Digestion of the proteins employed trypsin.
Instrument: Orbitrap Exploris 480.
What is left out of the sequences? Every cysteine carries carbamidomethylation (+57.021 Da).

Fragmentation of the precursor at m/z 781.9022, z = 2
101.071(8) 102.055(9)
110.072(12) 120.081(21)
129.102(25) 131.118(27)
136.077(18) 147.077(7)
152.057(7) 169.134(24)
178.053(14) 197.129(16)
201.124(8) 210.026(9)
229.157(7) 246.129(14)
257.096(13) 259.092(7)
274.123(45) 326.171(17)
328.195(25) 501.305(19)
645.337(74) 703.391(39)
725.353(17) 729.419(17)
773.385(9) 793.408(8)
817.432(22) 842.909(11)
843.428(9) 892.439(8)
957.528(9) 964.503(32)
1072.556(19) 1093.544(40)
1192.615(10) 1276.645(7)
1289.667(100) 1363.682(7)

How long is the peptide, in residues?
It has 13 residues.

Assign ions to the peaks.
703.391 y6, 817.432 y7, 964.503 y8, 1093.544 y9, 1192.615 y10, 1289.667 y11, 645.337 y11 2+, 725.353 y12 2+, 274.123 b2, 328.195 y3-NH3, 246.129 a2, 773.385 p-NH3 2+, 169.134 int(PV-CO), 197.129 int(PV), 326.171 int(PVE), 102.055 imm. E, 120.081 imm. F

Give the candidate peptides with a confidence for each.
ICPVEFNPNFVAR, 0.99

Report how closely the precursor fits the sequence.
The calculated m/z is 781.8928, so the error is +12.0 ppm.

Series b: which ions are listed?
b2.

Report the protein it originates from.
Multifunctional methyltransferase subunit TRM112-like protein (TRMT112, Q9UI30), residues 32 to 44.